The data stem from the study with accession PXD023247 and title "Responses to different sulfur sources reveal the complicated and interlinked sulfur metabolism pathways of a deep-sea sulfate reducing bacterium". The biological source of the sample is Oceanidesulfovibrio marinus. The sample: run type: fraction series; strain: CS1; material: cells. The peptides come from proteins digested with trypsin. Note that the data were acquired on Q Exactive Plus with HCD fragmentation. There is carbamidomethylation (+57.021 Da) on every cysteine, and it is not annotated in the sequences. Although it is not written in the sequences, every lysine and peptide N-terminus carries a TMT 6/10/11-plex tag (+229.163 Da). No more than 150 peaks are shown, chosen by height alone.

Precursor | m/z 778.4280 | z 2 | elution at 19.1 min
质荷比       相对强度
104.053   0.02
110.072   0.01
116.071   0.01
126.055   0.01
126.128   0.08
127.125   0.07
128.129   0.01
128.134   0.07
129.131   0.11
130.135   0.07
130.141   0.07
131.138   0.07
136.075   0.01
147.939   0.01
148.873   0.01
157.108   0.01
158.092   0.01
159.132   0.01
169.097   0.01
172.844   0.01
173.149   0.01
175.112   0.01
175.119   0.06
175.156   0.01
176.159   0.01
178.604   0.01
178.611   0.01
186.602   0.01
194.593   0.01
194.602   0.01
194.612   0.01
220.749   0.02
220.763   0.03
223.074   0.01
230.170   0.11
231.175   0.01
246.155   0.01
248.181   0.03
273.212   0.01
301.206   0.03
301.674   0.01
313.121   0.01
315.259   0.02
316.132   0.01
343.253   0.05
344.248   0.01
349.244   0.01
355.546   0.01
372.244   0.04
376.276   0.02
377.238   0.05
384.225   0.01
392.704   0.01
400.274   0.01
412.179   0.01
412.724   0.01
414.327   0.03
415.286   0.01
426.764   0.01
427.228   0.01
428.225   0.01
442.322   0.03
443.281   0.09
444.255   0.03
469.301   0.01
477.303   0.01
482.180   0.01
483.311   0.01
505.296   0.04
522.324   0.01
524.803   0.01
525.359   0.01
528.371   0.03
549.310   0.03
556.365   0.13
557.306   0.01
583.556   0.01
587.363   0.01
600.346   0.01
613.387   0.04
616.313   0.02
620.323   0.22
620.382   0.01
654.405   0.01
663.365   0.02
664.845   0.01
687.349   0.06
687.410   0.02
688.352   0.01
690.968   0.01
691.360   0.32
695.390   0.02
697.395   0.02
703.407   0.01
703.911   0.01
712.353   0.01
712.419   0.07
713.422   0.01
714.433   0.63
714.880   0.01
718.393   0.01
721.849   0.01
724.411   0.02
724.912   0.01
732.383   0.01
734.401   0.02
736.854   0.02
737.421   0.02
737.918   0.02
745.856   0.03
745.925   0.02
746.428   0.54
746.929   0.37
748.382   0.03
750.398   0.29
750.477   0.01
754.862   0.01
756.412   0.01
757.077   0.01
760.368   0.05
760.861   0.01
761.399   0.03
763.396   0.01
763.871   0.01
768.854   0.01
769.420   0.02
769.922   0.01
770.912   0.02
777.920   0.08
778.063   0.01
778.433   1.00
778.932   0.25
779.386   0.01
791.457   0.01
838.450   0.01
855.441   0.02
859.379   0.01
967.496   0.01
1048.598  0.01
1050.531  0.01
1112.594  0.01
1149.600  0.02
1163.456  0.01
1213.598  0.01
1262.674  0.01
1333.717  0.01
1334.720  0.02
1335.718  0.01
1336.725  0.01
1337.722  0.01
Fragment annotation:
104.053 → M immonium
110.072 → H immonium
126.128 → tag reporter
127.125 → tag reporter
128.129 → tag reporter
128.134 → tag reporter
129.131 → tag reporter
130.135 → tag reporter
130.141 → tag reporter
131.138 → tag reporter
157.108 → y1-H2O
158.092 → y1-NH3
175.119 → y1
230.170 → whole tag
231.175 → whole tag isotope
246.155 → y2
315.259 → a1
343.253 → b1
414.327 → a2
427.228 → y4-NH3
442.322 → b2
444.255 → y4
525.359 → b3-CH4SO
600.346 → y6
654.405 → b4-CH4SO
718.393 → b4
746.428 → prec-CH4SO++
746.929 → prec-CH4SO++ isotope
769.420 → prec-H2O++
769.922 → prec-H2O++ isotope
791.457 → b5-CH4SO
838.450 → y8
967.496 → y9
1048.598 → b8-CH4SO
1050.531 → y10-CH4SO
1112.594 → b8
1149.600 → y11-CH4SO
1213.598 → y11
Candidate: LVM(ox)EHTGVPTAR
Estimated probability: 0.99
Mods: oxidation on M3 | Precursor error: +1.5 ppm | Matched intensity: 31% | Measured neutral mass: 1554.841 Da